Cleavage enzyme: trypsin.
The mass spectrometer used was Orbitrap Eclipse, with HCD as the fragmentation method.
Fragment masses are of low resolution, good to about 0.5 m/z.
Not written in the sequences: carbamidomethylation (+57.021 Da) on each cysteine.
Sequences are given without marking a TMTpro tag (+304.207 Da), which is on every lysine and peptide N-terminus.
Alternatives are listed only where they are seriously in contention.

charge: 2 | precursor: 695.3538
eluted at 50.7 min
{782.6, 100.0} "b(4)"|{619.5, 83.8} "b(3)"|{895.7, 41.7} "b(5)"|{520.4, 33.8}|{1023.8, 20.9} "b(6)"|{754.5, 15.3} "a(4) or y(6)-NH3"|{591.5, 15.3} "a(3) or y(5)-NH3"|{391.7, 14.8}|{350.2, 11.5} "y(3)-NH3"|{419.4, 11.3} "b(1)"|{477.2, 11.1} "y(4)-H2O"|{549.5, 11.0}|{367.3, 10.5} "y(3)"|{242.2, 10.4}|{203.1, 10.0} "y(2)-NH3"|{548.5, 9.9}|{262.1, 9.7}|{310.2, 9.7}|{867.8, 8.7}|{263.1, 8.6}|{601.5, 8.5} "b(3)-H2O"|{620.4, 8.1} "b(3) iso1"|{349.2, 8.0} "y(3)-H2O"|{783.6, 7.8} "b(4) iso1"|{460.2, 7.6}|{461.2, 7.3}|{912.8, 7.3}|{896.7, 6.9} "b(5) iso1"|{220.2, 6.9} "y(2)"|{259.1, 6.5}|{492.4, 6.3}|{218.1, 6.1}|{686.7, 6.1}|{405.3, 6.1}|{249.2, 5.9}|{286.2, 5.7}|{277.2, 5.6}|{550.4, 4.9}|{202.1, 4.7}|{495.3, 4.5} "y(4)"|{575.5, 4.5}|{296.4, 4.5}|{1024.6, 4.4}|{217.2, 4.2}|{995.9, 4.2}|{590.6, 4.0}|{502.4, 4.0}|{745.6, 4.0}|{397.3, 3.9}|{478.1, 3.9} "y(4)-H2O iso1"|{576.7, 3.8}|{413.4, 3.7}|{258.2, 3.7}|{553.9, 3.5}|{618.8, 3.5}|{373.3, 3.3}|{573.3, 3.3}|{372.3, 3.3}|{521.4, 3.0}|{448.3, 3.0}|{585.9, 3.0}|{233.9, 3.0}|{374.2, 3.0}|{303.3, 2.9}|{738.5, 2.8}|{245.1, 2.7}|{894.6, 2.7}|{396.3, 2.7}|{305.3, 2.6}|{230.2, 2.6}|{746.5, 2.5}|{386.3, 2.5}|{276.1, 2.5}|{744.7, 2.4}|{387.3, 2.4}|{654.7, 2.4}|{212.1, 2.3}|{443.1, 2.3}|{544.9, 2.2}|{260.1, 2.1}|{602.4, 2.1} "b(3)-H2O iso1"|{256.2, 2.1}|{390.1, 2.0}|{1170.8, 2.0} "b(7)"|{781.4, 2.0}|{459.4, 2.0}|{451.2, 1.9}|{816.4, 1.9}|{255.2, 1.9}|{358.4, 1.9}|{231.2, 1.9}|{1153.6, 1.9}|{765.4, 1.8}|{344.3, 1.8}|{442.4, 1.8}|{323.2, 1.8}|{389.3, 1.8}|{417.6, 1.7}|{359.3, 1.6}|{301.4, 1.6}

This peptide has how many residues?
A total of 9 residues.

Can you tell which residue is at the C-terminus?
S (serine).

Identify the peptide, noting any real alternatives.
{"NSLYLQM[Oxidation]NS": "99%"}

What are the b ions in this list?
b1, b3, b4, b5, b6 and b7.

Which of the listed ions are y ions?
y2, y3 and y4.

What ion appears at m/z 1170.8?
The ion at m/z 1170.8 is b(7), corresponding to the first 7 residues (NSLYLQM), charge 1+.

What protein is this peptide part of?
Immunoglobulin heavy variable 3-72 (IGHV3-72, A0A0B4J1Y9), residues 98 to 106 (shared; other genes: 9).